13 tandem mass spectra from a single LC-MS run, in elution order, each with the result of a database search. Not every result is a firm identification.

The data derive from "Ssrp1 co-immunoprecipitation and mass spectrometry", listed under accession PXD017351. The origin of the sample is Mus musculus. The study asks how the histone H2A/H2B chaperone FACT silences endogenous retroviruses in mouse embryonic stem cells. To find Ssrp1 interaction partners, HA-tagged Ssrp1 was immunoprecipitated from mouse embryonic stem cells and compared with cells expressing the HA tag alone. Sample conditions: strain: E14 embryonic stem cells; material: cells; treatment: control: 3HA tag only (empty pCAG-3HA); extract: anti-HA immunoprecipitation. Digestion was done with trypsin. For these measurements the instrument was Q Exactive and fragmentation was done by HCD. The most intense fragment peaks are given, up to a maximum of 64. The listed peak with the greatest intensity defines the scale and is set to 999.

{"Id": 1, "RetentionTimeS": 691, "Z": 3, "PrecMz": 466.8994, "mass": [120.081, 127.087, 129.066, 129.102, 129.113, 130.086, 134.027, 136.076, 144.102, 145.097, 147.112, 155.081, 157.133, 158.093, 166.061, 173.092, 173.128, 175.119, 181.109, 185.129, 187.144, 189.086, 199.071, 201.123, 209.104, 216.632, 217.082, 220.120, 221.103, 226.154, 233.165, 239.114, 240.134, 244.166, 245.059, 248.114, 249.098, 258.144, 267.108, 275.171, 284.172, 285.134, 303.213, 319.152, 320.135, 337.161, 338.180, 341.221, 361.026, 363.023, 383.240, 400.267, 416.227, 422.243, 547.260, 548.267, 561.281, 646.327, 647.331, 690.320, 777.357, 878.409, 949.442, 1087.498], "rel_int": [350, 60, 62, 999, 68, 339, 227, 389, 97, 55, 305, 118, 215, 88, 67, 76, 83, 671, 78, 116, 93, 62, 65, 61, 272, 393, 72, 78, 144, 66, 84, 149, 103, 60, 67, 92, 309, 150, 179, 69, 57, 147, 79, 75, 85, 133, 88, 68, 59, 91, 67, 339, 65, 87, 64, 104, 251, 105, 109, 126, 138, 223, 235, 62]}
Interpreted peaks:
y1 +R 175.119
y2 +K 303.213
y3 +P 400.267
y4 +C[+58.0055] 561.281
y5 +E 690.320
y6 +S 777.357
y7 +T 878.409
y8 +A 949.442
b2 +LA 185.129
y1-NH3 158.093
y3-NH3 383.240
a2 157.133
AQH internal 337.161
imm R 129.113
First choice: LAQHATSEC[+58.0055]PKR [highly likely]

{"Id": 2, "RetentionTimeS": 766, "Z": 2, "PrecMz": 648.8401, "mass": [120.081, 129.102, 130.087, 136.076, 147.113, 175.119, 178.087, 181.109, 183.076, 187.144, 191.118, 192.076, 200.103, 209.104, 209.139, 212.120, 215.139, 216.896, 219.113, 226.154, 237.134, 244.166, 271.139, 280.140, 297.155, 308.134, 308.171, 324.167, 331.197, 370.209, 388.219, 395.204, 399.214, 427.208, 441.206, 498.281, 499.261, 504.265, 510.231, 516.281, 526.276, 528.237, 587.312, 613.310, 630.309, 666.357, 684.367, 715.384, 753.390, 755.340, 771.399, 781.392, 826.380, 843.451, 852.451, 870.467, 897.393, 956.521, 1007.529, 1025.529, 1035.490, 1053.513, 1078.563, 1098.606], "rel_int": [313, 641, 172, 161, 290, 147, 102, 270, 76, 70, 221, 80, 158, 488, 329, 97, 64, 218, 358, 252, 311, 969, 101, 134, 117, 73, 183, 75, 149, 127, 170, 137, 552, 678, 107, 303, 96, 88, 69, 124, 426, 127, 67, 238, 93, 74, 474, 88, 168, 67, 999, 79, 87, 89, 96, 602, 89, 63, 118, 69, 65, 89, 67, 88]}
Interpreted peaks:
y1 +K 147.113
y2 +P 244.166
y3 +S 331.197
y4 +G 388.219
y5 +Q 516.281
y6 +A 587.312
y7 +P 684.367
y8 +S 771.399
y9 +V 870.467
y10 +H 1007.529
y10++ 504.265
y11 +A 1078.563
b2 +FA 219.113
b4 +AH 427.208
b5 +V 526.276
b6 +S 613.310
b8 +PA 781.392
b11 +QGS 1053.513
y1-H2O 129.102
y1-NH3 130.087
y2-H2O 226.154
y4-H2O 370.209
y7-H2O 666.357
y8-H2O 753.390
y9-H2O 852.451
b11-H2O 1035.490
a2 191.118
a4 399.214
a5 498.281
AH-CO internal 181.109
AQ internal 200.103
AH internal 209.104
HV-CO internal 209.139
HV internal 237.134
AAH internal 280.140
PAQ internal 297.155
AHV internal 308.171
HVS internal 324.167
AHVS internal 395.204
PAQGS internal 441.206
imm F 120.081
First choice: FAAHVSPAQGSPK [almost certain]
Chemical formula: C58H89N17O17

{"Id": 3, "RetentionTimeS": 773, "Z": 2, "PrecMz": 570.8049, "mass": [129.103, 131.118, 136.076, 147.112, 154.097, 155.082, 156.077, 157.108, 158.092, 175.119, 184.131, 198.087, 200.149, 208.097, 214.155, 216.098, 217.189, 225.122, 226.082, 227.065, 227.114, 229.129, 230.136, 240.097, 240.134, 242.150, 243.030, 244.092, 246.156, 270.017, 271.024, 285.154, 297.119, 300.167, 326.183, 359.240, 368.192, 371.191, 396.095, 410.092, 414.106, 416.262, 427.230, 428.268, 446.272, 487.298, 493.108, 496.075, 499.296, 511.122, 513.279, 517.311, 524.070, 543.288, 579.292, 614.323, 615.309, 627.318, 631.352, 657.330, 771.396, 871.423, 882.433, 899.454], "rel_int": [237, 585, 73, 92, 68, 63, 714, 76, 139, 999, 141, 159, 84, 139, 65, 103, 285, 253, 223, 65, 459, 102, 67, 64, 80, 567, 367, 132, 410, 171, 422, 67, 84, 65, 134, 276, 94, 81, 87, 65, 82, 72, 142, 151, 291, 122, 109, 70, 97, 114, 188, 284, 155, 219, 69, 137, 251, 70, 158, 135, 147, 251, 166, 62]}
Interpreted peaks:
y1 +H 156.077
y2 +A 227.114
y3 +V 326.183
y6 +STT 615.309
y8 +GV 771.396
y9 +Q 899.454
b2 +LQ 242.150
b4 +QG 427.230
y9-NH3 882.433
b2-NH3 225.122
a2 214.155
QGV internal 285.154
First choice: LQQGVSTTVAH [almost certain]
Chemical formula: C48H81N15O17

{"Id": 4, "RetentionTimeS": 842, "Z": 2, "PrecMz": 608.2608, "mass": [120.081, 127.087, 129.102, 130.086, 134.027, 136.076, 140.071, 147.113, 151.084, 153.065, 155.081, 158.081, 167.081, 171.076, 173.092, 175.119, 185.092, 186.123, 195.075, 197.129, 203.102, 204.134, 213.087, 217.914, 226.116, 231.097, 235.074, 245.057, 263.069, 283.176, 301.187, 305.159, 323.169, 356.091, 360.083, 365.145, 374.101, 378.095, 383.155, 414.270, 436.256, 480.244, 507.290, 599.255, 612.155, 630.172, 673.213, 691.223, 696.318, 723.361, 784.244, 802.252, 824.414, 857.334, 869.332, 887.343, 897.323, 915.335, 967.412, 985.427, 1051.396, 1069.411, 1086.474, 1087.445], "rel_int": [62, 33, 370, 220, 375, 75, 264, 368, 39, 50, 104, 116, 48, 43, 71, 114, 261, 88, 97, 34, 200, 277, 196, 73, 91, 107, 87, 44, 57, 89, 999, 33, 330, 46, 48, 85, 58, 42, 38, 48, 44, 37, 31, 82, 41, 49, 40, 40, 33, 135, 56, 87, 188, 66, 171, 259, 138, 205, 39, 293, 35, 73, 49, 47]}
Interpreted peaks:
y1 +K 147.113
y2 +G 204.134
y3 +P 301.187
y4 +L 414.270
y7 +D[+21.9819]TA 723.361
y8 +T 824.414
y9 +C[+58.0055] 985.427
y10 +T 1086.474
b2 +ET 231.097
b5 +C[+58.0055]TD[+21.9819] 630.172
b7 +TA 802.252
b8 +L 915.335
b10 +PG 1069.411
y1-H2O 129.102
y1-NH3 130.086
y2-H2O 186.123
y3-H2O 283.176
y9-H2O 967.412
b2-H2O 213.087
b3-H2O 374.101
b5-H2O 612.155
b7-H2O 784.244
b8-H2O 897.323
b10-H2O 1051.396
a2 203.102
a8 887.343
precursor-H2O++ 599.255
PG-CO internal 127.087
PG internal 155.081
TA internal 173.092
TC[+58.0055]-CO internal 235.074
TC[+58.0055]-H2O internal 245.057
TC[+58.0055] internal 263.069
First choice: ETC[+58.0055]TDTALPGK + a sodium ion in place of a proton (+21.982 Da) (site open) [about even]

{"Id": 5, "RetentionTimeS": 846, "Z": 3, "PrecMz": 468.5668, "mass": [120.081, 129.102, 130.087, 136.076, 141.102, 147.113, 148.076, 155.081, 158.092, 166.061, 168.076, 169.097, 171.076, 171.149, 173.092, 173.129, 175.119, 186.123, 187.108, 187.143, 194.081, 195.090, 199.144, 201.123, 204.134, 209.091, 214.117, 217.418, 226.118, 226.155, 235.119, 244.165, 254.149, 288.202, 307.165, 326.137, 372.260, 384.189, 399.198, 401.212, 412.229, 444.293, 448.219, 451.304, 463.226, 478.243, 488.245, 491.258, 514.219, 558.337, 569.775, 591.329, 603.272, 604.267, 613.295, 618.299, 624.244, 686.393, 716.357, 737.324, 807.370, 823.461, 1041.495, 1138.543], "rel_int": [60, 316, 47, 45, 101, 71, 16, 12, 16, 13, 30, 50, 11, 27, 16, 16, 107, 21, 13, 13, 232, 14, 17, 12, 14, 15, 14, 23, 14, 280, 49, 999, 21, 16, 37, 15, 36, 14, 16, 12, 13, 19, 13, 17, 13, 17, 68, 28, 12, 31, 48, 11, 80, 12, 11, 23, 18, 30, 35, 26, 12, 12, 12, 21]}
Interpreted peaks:
y1 +R 175.119
y2 +I 288.202
y4 +GV 444.293
y5 +N 558.337
y6 +Q 686.393
y7 +H 823.461
y7++ 412.229
y9 +GC[+58.0055] 1041.495
y10 +P 1138.543
y10++ 569.775
y11++ +P 618.299
b2 +PA 169.097
y1-NH3 158.092
a2 141.102
First choice: PAPPGC[+58.0055]HQNGVIR [highly likely]

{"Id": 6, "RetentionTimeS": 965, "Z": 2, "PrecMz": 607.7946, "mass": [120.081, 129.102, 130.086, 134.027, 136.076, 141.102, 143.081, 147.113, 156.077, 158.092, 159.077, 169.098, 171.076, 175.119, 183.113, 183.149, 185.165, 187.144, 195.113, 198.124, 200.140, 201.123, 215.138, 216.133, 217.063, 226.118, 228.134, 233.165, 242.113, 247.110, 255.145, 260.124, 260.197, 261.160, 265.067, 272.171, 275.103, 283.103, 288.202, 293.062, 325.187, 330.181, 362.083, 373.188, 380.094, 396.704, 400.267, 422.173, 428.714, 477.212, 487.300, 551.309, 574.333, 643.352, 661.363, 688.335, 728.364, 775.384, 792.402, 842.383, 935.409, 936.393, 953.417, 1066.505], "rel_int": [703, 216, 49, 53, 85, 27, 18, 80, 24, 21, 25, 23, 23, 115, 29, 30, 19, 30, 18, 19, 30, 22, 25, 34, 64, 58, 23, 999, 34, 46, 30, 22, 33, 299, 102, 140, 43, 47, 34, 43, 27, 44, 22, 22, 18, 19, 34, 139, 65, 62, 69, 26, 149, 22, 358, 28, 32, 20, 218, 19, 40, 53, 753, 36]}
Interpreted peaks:
y1 +R 175.119
y2 +P 272.171
y3 +K 400.267
y4 +S 487.300
y5 +S 574.333
y6 +S 661.363
y7 +M 792.402
y7++ 396.704
y8 +C[+58.0055] 953.417
y8++ 477.212
y9 +I 1066.505
b2 +FI 261.160
b3 +C[+58.0055] 422.173
y1-NH3 158.092
y2-NH3 255.145
y6-H2O 643.352
y8-H2O 935.409
y8-NH3 936.393
a2 233.165
SK-H2O internal 198.124
SK internal 216.133
IC[+58.0055]-CO internal 247.110
C[+58.0055]M-CO internal 265.067
IC[+58.0055] internal 275.103
C[+58.0055]M internal 293.062
C[+58.0055]MS-H2O internal 362.083
C[+58.0055]MS internal 380.094
imm F 120.081
First choice: FIC[+58.0055]MSSSKPR via the M+1 peak [highly likely]

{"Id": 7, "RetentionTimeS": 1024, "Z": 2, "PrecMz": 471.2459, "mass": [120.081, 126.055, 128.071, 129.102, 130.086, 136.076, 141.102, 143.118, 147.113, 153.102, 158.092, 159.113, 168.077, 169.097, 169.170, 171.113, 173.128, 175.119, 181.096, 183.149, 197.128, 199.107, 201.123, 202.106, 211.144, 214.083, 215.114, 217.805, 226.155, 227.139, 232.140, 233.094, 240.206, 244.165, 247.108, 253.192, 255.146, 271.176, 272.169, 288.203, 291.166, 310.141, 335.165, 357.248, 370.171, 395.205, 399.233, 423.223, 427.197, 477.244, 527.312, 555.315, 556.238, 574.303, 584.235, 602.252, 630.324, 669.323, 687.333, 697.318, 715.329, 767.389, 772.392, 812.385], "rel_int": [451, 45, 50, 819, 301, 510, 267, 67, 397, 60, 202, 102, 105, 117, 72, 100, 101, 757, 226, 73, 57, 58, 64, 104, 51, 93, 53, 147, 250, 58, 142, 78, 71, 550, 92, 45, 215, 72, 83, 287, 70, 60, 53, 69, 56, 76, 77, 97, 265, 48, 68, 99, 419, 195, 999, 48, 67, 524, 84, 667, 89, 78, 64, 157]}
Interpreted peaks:
y1 +K 147.113
y2 +P 244.165
y3 +L 357.248
b2 +VP 197.128
b4 +EP 423.223
b5 +C[+58.0055] 584.235
b6 +L 697.318
y1-H2O 129.102
y1-NH3 130.086
y2-H2O 226.155
y2-NH3 227.139
a5 556.238
a6 669.323
First choice: VPEPC[+58.0055]LPK via the M+1 peak [about even]

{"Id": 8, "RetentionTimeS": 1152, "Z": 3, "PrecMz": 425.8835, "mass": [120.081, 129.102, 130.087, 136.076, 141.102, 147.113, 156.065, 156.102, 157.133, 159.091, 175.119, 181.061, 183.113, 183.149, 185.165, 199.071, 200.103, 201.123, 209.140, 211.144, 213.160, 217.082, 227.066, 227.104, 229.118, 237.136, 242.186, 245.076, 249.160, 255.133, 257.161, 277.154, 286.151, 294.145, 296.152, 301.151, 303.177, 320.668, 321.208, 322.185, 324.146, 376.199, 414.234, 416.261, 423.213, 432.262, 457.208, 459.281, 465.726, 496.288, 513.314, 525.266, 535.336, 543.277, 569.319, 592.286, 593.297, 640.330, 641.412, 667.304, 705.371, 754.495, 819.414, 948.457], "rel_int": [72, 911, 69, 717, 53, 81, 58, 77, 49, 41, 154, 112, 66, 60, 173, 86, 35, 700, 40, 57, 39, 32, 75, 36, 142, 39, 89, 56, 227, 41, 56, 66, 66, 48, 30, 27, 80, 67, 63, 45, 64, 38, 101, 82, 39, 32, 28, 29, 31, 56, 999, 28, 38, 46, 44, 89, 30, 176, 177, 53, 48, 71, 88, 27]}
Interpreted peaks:
y1 +K 147.113
y5 592.286
y6 +I 705.371
y7 +N 819.414
y8 +E 948.457
b2 +DI 229.118
y1-H2O 129.102
y1-NH3 130.087
y8-H2O++ 465.726
a2 201.123
First choice: DIVENIC[+58.0055]R[+14.0157]GGK [less likely]

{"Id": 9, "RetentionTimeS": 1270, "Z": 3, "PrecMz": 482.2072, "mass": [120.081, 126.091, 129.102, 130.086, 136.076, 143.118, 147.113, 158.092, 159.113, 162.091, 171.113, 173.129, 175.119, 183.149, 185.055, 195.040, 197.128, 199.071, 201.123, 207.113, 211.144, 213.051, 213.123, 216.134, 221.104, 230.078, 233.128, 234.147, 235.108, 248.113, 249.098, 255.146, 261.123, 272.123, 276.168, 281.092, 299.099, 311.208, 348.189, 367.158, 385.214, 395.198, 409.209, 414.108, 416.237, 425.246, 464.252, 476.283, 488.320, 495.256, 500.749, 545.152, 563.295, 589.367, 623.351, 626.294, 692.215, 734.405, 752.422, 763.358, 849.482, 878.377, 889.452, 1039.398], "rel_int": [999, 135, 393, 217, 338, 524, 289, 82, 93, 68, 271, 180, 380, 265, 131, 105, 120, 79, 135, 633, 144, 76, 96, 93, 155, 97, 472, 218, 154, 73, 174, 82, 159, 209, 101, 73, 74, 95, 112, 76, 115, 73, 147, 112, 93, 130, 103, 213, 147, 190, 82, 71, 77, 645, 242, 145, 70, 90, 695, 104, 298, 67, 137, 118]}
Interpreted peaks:
y1 +K 147.113
y2 +S 234.147
y3 +N 348.189
y4 +F 495.256
y5 +M 626.294
y6 +H 763.358
y7 +D 878.377
y8 +C[+58.0055] 1039.398
b2 +VA 171.113
y1-H2O 129.102
y1-NH3 130.086
y2-H2O 216.134
a2 143.118
C[+58.0055]DH internal 414.108
C[+58.0055]DHM internal 545.152
imm F 120.081
First choice: VASFC[+58.0055]DHMFNSK via the M+1 peak [highly likely]

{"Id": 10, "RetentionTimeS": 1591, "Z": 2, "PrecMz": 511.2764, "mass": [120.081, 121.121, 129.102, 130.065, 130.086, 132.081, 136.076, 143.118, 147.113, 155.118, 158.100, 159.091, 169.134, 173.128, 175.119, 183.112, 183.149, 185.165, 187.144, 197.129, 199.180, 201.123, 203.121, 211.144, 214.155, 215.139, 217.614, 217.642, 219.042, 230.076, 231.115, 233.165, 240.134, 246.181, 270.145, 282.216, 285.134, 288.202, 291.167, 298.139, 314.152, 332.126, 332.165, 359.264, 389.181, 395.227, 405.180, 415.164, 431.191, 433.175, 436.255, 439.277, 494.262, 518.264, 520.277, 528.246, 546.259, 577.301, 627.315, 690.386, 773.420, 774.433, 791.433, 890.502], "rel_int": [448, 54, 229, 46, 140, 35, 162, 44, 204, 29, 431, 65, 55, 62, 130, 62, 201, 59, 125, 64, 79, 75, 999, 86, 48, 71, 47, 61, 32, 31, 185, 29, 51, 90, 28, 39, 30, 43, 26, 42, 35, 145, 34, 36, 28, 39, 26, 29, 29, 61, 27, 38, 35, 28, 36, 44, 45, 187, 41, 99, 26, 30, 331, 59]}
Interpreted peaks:
y1 +K 147.113
y2 +V 246.181
y3 +L 359.264
y4 +C[+58.0055] 520.277
y5 +G 577.301
y6 +L 690.386
y7 +T 791.433
y8 +V 890.502
b2 +MV 231.115
b3 +T 332.165
y1-H2O 129.102
y1-NH3 130.086
y7-H2O 773.420
b3-H2O 314.152
a2 203.121
LGC[+58.0055] internal 332.126
TLGC[+58.0055] internal 433.175
First choice: MVTLGC[+58.0055]LVK [highly likely]

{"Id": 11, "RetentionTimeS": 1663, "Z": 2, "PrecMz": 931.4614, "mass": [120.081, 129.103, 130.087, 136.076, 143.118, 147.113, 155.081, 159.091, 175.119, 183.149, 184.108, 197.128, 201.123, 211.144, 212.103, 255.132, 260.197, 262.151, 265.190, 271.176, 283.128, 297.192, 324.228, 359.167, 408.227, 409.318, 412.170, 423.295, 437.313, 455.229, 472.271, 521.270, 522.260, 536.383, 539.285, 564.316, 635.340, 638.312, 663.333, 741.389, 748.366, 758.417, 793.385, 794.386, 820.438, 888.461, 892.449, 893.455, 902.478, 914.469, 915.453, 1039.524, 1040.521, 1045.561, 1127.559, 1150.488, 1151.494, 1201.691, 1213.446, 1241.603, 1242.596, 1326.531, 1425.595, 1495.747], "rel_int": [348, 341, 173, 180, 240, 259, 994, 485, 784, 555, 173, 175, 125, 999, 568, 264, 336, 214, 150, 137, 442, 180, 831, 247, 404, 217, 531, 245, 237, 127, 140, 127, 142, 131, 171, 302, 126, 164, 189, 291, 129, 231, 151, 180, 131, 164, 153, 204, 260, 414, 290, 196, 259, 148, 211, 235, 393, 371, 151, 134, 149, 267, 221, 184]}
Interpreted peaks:
y1 +K 147.113
y2 +L 260.197
y11 1213.446
y12 +I 1326.531
y13 +V 1425.595
b2 +LP 211.144
b3 +L 324.228
b4 +I 437.313
b5 +V 536.383
y1-H2O 129.103
y1-NH3 130.087
a2 183.149
a4 409.318
PLIV internal 423.295
First choice: LPLIVIDDDDDGSPDLK with a sodium ion in place of a proton (+21.982 Da) (unlocalised) [highly likely]

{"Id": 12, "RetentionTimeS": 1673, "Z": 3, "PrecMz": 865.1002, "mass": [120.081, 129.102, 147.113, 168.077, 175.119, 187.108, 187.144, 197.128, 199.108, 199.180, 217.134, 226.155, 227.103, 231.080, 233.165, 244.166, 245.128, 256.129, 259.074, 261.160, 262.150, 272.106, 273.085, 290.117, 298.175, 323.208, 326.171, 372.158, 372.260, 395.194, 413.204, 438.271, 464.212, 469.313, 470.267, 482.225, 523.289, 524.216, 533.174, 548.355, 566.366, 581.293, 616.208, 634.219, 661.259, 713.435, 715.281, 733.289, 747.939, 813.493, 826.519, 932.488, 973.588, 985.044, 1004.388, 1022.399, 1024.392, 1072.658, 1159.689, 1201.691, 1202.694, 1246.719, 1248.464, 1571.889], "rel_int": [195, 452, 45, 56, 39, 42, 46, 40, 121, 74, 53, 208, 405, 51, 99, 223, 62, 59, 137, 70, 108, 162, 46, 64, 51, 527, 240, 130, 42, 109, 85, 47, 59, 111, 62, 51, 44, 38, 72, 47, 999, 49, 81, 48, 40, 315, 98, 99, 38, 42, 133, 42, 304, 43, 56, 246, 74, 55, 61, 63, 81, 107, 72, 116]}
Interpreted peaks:
y1 +K 147.113
y2 +P 244.166
y3 +K 372.260
y4 +P 469.313
y5 +P 566.366
y6 +F 713.435
y7 +I 826.519
y8 +F 973.588
y9 +V 1072.658
y10 +S 1159.689
y11 +S 1246.719
y14 +PEV 1571.889
b2 +C[+58.0055]K 290.117
b8 1022.399
y1-H2O 129.102
y2-H2O 226.155
b2-H2O 272.106
b8-H2O 1004.388
VS internal 187.108
VP internal 197.128
PE-CO internal 199.108
FP-CO internal 217.134
PE internal 227.103
PC[+58.0055]-CO internal 231.080
FI-CO internal 233.165
FP internal 245.128
PC[+58.0055] internal 259.074
FI internal 261.160
TVP internal 298.175
PPK internal 323.208
VPE internal 326.171
PC[+58.0055]I internal 372.158
PEVS internal 413.204
PC[+58.0055]IC[+58.0055] internal 533.174
PC[+58.0055]IC[+58.0055]T internal 634.219
PC[+58.0055]IC[+58.0055]TV internal 733.289
imm F 120.081
First choice: C[+58.0055]KPC[+58.0055]IC[+58.0055]TVPEVSSVFIFPPKPK [highly likely]

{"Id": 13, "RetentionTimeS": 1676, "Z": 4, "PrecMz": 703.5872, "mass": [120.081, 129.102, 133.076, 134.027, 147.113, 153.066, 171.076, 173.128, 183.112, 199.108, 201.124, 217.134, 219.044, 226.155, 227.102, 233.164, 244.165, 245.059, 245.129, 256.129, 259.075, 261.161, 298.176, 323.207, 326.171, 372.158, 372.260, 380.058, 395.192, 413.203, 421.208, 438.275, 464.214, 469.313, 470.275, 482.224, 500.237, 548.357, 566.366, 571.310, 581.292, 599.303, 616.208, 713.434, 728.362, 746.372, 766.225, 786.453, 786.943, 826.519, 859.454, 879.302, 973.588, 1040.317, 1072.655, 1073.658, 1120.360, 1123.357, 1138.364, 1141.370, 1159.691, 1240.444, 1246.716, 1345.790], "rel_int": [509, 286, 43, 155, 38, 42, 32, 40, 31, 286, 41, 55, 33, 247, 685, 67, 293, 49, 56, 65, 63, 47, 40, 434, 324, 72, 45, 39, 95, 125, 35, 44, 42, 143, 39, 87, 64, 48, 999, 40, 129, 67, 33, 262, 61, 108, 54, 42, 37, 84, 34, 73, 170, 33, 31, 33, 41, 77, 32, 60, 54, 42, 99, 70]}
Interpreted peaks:
y1 +K 147.113
y2 +P 244.165
y3 +K 372.260
y4 +P 469.313
y5 +P 566.366
y6 +F 713.434
y7 +I 826.519
y8 +F 973.588
y9 +V 1072.655
y10 +S 1159.691
y11 +S 1246.716
y12 +V 1345.790
y14++ +PE 786.453
b2 +C[+58.0055]G 219.044
b3 +C[+58.0055] 380.058
b6 +KPC[+58.0055] 766.225
b7 +I 879.302
b8 +C[+58.0055] 1040.317
b9 +T 1141.370
b10 +V 1240.444
y1-H2O 129.102
y2-H2O 226.155
b9-H2O 1123.357
a1 134.027
TV-CO internal 173.128
TV-H2O internal 183.112
PE-CO internal 199.108
TV internal 201.124
FP-CO internal 217.134
PE internal 227.102
FI-CO internal 233.164
FP internal 245.129
PC[+58.0055] internal 259.075
FI internal 261.161
TVP internal 298.176
PPK internal 323.207
VPE internal 326.171
PC[+58.0055]I internal 372.158
PEVS internal 413.203
SSVF internal 421.208
FPPK internal 470.275
PEVSS internal 500.237
PEVSSV internal 599.303
imm F 120.081
y9 iso1 1073.658
First choice: C[+58.0055]GC[+58.0055]KPC[+58.0055]IC[+58.0055]TVPEVSSVFIFPPKPK [highly likely]